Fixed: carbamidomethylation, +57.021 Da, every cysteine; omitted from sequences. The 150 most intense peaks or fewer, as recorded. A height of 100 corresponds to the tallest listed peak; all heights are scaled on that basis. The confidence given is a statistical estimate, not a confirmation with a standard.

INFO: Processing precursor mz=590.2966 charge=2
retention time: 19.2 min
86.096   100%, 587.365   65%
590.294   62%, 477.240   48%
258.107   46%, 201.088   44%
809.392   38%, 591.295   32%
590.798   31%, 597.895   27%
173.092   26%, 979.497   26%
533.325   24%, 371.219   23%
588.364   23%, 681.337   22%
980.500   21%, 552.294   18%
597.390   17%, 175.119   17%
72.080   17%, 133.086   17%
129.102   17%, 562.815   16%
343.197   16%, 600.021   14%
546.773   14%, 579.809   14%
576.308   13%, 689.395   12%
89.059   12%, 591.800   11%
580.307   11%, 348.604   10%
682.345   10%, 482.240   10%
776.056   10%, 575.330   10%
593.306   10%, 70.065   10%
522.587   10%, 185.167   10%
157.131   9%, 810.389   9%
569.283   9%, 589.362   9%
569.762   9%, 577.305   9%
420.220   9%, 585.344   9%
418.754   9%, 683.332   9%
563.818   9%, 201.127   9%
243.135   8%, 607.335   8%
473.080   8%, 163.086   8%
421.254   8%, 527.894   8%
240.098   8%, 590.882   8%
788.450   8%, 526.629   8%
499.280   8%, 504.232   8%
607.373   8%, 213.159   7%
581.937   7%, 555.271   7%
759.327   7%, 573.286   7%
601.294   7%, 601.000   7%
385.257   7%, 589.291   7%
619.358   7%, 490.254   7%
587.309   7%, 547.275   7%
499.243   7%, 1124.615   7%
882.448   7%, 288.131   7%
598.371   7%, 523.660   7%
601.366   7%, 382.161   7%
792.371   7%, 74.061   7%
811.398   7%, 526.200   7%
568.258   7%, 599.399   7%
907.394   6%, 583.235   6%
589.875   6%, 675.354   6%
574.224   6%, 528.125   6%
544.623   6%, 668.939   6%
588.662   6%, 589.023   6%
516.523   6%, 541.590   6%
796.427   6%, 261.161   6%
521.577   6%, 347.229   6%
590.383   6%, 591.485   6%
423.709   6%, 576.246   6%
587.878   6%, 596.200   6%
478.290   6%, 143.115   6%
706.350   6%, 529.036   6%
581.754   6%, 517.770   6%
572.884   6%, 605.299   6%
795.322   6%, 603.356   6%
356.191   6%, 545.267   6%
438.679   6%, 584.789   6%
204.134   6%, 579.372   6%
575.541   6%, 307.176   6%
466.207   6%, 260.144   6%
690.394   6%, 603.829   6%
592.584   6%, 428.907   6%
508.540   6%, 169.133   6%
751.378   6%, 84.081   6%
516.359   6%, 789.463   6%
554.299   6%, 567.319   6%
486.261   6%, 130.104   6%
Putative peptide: AEGLQEMFVR
Reliability: confident
Modifications: none | Cleavages seen: 7 of 9 | Cleavage: one end was not made by the enzyme | Order taken from the database: A1-E2, F8-V9
Peak assignments: y1 at 175.12; y3 at 421.25; y4 at 552.29; y5 at 681.34; y6 at 809.39; y8 at 979.50; y8++ at 490.25; b2 at 201.09; b3 at 258.11; b5 at 499.24; b7 at 759.33; y6-NH3 at 792.37; b3-H2O at 240.10; a2 at 173.09; p++ at 590.29; imm V at 72.08; imm L/I at 86.10; p++ 13C at 590.80; p++ 13C2 at 591.30; p++ 13C3 at 591.80; y5 13C at 682.35; y6 13C at 810.39; y6 13C2 at 811.40; y8 13C at 980.50

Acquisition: Protease: trypsin. Ions fragmented via CID.